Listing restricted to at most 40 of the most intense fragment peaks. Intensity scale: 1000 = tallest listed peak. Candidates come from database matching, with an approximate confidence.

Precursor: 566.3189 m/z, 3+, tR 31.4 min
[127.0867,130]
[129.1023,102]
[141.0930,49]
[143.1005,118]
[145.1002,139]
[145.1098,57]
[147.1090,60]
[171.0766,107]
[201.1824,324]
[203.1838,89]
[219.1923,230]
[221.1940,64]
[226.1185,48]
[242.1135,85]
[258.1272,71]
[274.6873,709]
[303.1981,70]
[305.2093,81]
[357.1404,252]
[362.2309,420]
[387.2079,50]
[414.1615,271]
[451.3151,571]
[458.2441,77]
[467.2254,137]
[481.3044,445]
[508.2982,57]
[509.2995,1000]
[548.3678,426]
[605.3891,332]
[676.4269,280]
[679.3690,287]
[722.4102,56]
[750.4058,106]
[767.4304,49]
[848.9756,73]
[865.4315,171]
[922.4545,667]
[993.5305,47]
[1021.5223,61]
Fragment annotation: {"451.3151": "y1", "548.3678": "y2", "274.6873": "y2^2", "605.3891": "y3", "303.1981": "y3^2", "676.4269": "y4", "362.2309": "b1", "509.2995": "b2", "679.3690": "b4", "750.4058": "b5", "865.4315": "b6", "922.4545": "b7", "1021.5223": "b8", "481.3044": "a2", "722.4102": "a5", "993.5305": "a8", "848.9756": "precursor^2", "171.0766": "int. P(+15.99)G", "226.1185": "int. AGP", "242.1135": "int. P(+15.99)GA", "357.1404": "int. P(+15.99)GAD", "414.1615": "int. P(+15.99)GADG", "305.2093": "cleaved tag"}
Match: (+304.21)-GFP(+15.99)GADGVAGPK(+304.21) [0.75]

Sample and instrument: The material is from Homo sapiens. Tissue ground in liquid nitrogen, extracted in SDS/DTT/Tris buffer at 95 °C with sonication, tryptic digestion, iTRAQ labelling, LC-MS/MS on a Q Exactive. Sample details: material: uterosacral ligament connective tissue. Digested with trypsin. Spectra from Q Exactive.